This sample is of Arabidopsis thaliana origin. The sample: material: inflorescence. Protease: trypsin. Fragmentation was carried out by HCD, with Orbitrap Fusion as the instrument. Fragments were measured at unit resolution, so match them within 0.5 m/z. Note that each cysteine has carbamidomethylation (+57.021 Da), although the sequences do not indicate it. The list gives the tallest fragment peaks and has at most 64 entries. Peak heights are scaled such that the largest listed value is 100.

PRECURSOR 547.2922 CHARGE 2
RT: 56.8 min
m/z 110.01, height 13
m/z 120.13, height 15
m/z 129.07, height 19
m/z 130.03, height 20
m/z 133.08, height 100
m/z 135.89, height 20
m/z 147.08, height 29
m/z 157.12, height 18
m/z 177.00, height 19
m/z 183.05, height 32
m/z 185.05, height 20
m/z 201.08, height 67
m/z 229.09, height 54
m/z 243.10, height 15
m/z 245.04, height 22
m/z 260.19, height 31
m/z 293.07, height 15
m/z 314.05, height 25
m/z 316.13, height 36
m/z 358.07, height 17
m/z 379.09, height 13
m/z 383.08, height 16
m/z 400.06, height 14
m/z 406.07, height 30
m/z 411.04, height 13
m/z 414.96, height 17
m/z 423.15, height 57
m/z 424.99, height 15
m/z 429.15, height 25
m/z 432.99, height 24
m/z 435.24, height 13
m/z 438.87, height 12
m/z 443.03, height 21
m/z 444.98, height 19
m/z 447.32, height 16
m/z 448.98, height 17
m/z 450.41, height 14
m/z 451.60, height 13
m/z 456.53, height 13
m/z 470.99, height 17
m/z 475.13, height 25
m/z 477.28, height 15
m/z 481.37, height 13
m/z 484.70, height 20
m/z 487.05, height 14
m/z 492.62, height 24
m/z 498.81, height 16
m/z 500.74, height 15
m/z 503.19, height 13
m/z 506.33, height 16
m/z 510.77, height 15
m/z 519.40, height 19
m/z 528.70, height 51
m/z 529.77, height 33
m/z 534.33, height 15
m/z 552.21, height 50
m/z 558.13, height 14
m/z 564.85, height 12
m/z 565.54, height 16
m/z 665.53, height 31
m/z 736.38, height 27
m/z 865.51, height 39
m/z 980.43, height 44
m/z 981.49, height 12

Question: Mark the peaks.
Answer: 129.07 [y1-H2O], 130.03 [y1-NH3], 147.08 [y1], 201.08 [a2], 229.09 [b2], 243.10 [y2-NH3], 260.19 [y2], 358.07 [b3], 423.15 [y3], 429.15 [b4], 552.21 [y4], 665.53 [y5], 736.38 [y6], 865.51 [y7], 980.43 [y8], 981.49 [y8 isotope]

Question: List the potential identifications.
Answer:
  LDEAIEYLK	99%

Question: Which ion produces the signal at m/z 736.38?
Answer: m/z 736.38 = y6; the last 6 residues (AIEYLK), charge 1+.

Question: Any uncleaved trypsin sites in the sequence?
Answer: No, none.

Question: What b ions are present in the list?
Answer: b2, b3 and b4.

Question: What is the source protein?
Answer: Transcription factor ALC (ALC, Q9FHA2), residues 132 to 140; the same sequence is also encoded elsewhere (other genes: 9).